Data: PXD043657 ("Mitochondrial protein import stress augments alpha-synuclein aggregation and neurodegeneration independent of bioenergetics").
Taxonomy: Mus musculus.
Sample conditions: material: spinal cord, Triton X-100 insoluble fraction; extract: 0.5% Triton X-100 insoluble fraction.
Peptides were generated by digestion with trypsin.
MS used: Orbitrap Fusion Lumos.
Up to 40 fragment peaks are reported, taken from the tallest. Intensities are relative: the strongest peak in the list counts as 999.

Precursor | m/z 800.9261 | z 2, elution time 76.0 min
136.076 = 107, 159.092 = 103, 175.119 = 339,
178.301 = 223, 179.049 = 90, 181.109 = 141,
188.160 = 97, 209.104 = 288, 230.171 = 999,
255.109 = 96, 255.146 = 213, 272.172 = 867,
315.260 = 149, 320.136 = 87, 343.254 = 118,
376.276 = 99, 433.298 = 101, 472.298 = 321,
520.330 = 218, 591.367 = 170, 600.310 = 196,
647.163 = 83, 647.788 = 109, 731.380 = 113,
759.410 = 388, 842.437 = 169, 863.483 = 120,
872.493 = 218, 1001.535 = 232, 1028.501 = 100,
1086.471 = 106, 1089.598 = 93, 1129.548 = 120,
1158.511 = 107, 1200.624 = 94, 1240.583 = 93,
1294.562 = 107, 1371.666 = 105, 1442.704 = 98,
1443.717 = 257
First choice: [+229.1629]-LETGELEAQEPR (prob. 99%)
PTMs: a TMT 6/10/11-plex tag on the N-terminus; Explained intensity: 60%; Bonds covered: 9 of 11; Precursor neutral mass: 1599.838 Da; Stretches of unproven order: G4-E5, A8-Q9
Explained peaks:
136.076 = 107 unassigned, 159.092 = 103 unassigned, 175.119 = 339 y(1),
178.301 = 223 unassigned, 179.049 = 90 unassigned, 181.109 = 141 unassigned,
188.160 = 97 unassigned, 209.104 = 288 unassigned, 230.171 = 999 cleaved tag,
255.109 = 96 unassigned, 255.146 = 213 y(2)-NH3, 272.172 = 867 y(2),
315.260 = 149 a(1), 320.136 = 87 unassigned, 343.254 = 118 b(1),
376.276 = 99 unassigned, 433.298 = 101 unassigned, 472.298 = 321 b(2),
520.330 = 218 unassigned, 591.367 = 170 unassigned, 600.310 = 196 y(5),
647.163 = 83 unassigned, 647.788 = 109 unassigned, 731.380 = 113 unassigned,
759.410 = 388 b(5), 842.437 = 169 y(7), 863.483 = 120 unassigned,
872.493 = 218 b(6), 1001.535 = 232 b(7), 1028.501 = 100 y(9),
1086.471 = 106 unassigned, 1089.598 = 93 unassigned, 1129.548 = 120 y(10),
1158.511 = 107 unassigned, 1200.624 = 94 b(9), 1240.583 = 93 y(11)-H2O,
1294.562 = 107 unassigned, 1371.666 = 105 unassigned, 1442.704 = 98 unassigned,
1443.717 = 257 unassigned